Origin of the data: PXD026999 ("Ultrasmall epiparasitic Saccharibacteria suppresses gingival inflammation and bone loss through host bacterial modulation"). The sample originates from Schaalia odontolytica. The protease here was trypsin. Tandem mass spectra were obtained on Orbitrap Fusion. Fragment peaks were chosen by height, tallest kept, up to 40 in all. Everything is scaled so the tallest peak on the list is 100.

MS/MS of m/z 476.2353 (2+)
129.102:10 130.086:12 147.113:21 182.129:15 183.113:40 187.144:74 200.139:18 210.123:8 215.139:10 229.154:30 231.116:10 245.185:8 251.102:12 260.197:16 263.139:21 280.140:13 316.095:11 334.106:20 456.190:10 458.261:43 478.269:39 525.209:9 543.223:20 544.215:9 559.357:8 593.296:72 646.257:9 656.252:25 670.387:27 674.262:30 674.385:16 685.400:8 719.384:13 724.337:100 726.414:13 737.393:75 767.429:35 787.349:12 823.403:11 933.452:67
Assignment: QVMDSMIK, secure
Modifications: none
Chemical formula: C39H70N10O13S2
Monoisotopic mass: 950.4565 Da
Intensity explained: 41%
Bond coverage: 6 of 7
Order not fixed by the main ion series: S5-M6
Annotated peaks:
y1-H2O 129.102
y1-NH3 130.086
y1 147.113
a2 200.139
b2-H2O 210.123
y2 260.197
internal-MDS-H2O 316.095
internal-MDS 334.106
b4-H2O 456.190
y4 478.269
b5-H2O 543.223
y5 593.296
b6-H2O 674.262
y6 724.337
b7-H2O 787.349
y7 823.403